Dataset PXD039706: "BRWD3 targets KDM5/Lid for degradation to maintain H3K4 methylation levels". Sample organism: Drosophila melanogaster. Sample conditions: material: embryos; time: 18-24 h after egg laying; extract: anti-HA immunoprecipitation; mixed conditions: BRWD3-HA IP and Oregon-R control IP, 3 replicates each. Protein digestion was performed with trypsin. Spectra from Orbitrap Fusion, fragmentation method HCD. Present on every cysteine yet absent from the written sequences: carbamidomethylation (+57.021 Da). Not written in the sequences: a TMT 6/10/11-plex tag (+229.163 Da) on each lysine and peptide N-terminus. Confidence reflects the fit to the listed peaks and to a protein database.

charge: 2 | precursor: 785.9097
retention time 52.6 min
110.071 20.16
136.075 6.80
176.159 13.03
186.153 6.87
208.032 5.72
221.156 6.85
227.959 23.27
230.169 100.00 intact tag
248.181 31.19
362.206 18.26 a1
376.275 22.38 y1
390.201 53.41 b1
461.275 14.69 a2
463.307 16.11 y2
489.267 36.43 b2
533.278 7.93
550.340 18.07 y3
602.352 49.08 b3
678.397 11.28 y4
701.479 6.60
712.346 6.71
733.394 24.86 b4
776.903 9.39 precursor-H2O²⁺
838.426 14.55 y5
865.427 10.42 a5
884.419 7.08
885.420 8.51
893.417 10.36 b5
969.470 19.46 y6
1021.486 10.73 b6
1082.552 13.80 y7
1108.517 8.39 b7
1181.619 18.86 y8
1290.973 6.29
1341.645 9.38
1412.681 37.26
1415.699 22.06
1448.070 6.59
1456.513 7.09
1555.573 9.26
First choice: CVLMCQSSK (confidence 0.99)
Elemental formula: C59[13C]8H117N15[15N]2O19S3; Calculated mass: 1569.8083 Da; Precursor mass error: -2.2 ppm; Explained intensity: 66%; Backbone bonds with an ion: 8 of 8; Protein: U5 small nuclear ribonucleoprotein 200 kDa helicase (Brr2, Q9VUV9); Protein's organism: Drosophila melanogaster; Observed mass: 1569.805 Da; Stretches of unproven order: none